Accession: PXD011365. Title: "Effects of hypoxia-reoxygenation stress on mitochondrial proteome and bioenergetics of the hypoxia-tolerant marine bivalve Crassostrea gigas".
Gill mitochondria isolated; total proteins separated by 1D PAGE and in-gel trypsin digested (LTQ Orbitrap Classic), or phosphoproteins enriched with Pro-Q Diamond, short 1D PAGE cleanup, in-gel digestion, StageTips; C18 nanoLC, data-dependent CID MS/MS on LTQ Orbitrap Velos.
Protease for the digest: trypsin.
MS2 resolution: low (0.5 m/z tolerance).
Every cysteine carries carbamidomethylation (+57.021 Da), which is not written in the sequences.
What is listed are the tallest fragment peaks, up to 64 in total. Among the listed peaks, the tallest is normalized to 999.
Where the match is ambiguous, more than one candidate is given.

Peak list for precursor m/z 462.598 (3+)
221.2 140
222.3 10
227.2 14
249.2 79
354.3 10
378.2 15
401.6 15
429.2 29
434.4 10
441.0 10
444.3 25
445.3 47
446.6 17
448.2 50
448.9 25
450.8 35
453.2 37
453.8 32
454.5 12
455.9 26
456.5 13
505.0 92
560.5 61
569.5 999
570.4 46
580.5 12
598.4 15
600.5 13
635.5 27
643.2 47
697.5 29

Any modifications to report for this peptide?
No modification to report.

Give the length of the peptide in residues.
Residues: 12.

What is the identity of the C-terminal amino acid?
Lysine [K].

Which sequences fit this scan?
TFELPSLRPTPK - almost certain, 99%

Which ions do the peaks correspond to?
y8(2+)	448.2
y9(2+)	505.0
y10(2+)	569.5
y11(2+)	643.2
y11(3+)	429.2
b2	249.2
a2	221.2